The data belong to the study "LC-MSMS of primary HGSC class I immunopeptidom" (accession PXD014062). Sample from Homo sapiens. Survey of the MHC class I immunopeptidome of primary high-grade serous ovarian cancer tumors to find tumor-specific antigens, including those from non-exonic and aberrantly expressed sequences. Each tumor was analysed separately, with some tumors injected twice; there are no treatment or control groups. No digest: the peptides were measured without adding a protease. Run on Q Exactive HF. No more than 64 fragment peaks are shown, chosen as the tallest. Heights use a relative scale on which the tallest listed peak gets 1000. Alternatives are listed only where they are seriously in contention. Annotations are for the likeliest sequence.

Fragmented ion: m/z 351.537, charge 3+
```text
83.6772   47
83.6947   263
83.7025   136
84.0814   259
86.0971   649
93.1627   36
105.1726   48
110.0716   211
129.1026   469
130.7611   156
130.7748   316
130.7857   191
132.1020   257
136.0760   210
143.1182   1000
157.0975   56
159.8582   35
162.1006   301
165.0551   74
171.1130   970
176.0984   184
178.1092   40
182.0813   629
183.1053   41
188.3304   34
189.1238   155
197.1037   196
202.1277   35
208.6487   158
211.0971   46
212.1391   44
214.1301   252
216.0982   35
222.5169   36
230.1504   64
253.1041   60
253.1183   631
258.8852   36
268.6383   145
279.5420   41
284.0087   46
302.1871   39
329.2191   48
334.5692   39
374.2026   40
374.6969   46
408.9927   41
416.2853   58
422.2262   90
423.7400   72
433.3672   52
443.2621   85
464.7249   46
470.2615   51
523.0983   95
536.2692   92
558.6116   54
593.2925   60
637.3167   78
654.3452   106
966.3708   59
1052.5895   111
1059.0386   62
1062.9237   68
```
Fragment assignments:
- 132.1020: y1+
- 189.1238: y2+
- 416.2853: y4+
- 208.6487: y4++
- 214.1301: b2+
- 176.0984: b3++
- 422.2262: b4+
- 536.2692: b5+
- 268.6383: b5++
- 637.3167: b6+
- 171.1130: y2-H2O+
- 197.1037: b2-NH3+
- 374.2026: b7-H2O++
- 374.6969: b7-NH3++
- 423.7400: b8-H2O++
- 329.2191: internal TKV
- 443.2621: internal NTKV
- 84.0814: Imm-K-NH3
- 86.0971: Imm-L/I
- 110.0716: Imm-H
Likeliest peptide: GRHANTKVGL
Confidence: near certain
Also possible: none
Chemical formula: C44H77N17O13
Intensity explained: 40%
Backbone bonds with an ion: 7 of 9
Protein's organism: Homo sapiens